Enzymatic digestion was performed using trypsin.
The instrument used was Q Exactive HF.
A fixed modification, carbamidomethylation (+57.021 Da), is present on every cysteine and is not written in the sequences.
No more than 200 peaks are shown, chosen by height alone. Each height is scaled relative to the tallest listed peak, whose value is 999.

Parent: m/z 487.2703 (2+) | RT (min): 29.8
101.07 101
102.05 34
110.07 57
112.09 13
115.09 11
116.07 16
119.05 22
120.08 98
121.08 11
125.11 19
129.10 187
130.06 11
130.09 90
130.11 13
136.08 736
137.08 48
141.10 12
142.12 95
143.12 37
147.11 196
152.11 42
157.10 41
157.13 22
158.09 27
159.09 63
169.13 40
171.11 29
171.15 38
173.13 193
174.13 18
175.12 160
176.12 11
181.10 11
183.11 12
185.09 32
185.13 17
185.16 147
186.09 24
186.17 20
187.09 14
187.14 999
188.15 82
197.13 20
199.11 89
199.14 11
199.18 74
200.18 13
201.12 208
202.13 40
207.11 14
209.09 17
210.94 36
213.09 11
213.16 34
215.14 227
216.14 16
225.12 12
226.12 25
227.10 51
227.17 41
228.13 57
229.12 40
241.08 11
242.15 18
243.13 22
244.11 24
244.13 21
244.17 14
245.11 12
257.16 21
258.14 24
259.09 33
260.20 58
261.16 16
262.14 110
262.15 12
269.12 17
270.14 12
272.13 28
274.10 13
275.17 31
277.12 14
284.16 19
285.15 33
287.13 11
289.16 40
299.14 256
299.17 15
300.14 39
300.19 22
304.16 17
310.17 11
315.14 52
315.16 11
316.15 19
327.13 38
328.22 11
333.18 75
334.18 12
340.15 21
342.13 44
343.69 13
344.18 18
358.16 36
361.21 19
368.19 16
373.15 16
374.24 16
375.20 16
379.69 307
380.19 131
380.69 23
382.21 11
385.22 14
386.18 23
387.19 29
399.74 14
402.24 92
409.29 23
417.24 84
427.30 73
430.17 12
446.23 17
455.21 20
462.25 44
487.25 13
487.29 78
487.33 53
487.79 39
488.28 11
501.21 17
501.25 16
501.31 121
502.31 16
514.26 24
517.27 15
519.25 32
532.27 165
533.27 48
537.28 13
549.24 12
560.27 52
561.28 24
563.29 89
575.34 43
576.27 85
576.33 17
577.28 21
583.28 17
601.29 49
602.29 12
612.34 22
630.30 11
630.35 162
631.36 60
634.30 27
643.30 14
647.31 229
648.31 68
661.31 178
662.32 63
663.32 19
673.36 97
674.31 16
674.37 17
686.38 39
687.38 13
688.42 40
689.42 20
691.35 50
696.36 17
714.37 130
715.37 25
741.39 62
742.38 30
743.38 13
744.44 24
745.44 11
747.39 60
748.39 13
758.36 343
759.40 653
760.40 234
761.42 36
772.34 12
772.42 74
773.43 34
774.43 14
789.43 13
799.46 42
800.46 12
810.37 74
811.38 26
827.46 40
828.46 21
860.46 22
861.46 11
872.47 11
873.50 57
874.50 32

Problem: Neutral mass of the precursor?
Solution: By the relation M = (m/z − 1.00728) × 2, M is 972.526 Da.

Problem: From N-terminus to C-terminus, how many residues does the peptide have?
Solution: Residue count: 8.

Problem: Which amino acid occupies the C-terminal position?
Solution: It is arginine (R).

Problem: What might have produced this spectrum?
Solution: TIEEVINR - confident

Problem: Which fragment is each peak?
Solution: immonium E (102.05); immonium R-NH3 (112.09); y1-NH3 (158.09); y1 (175.12); y1 13C (176.12); a2 (187.14); a2 13C (188.15); b2-H2O (197.13); b2 (215.14); b2 13C (216.14); y2-NH3 (272.13); y2 (289.16); internal EEV-H2O (340.15); b3 (344.18); internal EEV (358.16); y3-NH3 (385.22); y3 (402.24); b4-H2O (455.21); y4 (501.31); y4 13C (502.31); y5-H2O (612.34); y5 (630.35); y5 13C (631.36); y6-H2O (741.39); y6-NH3 (742.38); y6-NH3 13C (743.38); y6 (759.40); y6 13C (760.40)
Probably mixed in: YYAGWADK/2 at m/z 487.23, with y1 (147.11); y2 (262.14); b2 (327.13); y3 (333.18); y4 (519.25); y5 (576.27); y6 (647.31); y7 (810.37)